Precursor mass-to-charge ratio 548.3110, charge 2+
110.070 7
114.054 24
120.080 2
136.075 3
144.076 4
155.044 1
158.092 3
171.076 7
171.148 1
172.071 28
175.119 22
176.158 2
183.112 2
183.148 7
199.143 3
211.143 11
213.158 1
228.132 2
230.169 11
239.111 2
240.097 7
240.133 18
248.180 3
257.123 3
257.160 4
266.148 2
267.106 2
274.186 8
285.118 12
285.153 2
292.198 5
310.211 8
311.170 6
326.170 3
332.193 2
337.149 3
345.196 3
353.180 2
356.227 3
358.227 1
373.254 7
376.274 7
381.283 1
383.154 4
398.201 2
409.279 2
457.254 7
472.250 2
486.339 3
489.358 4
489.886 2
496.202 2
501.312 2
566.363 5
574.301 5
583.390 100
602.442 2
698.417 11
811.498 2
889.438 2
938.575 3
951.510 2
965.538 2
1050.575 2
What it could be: {"(ac)-AGNLDPLVVR": "99%"}
Mods: acetylation on the N-terminus | Calculated mass: 1094.6084 Da | Precursor error: -0.9 ppm | Cleavages seen: 9 of 9 | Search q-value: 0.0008 | Organism: Nematostella vectensis | Observed mass: 1094.607 Da | Residues whose order the peaks leave open: none
Ion assignments:
110.070 7 unknown
114.054 24 b1
120.080 2 unknown
136.075 3 unknown
144.076 4 GN-CO internal
155.044 1 unknown
158.092 3 y1-NH3
171.076 7 b2
171.148 1 VV-CO internal
172.071 28 GN internal
175.119 22 y1
176.158 2 unknown
183.112 2 unknown
183.148 7 PL-CO internal
199.143 3 VV internal
211.143 11 PL internal
213.158 1 LV internal
228.132 2 NL internal
230.169 11 unknown
239.111 2 unknown
240.097 7 unknown
240.133 18 unknown
248.180 3 unknown
257.123 3 a3
257.160 4 y2-NH3
266.148 2 unknown
267.106 2 b3-H2O
274.186 8 y2
285.118 12 b3
285.153 2 GNL internal
292.198 5 y5++
310.211 8 PLV internal
311.170 6 unknown
326.170 3 LDP internal
332.193 2 unknown
337.149 3 unknown
345.196 3 unknown
353.180 2 unknown
356.227 3 y3-NH3
358.227 1 unknown
373.254 7 y3
376.274 7 unknown
381.283 1 unknown
383.154 4 unknown
398.201 2 b4
409.279 2 PLVV internal
457.254 7 unknown
472.250 2 unknown
486.339 3 y4
489.358 4 unknown
489.886 2 unknown
496.202 2 b5-NH3
501.312 2 unknown
566.363 5 y5-NH3
574.301 5 unknown
583.390 100 y5
602.442 2 unknown
698.417 11 y6
811.498 2 y7
889.438 2 unknown
938.575 3 unknown
951.510 2 unknown
965.538 2 y9-NH3
1050.575 2 unknown

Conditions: Sample origin: Nematostella vectensis. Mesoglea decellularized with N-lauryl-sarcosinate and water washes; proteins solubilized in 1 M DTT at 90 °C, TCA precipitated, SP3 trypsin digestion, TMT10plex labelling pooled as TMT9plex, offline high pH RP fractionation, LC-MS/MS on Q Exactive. Recorded for this sample: material: decellularized mesoglea (extracellular matrix). Peptides were generated by digestion with trypsin. Data acquired on Q Exactive.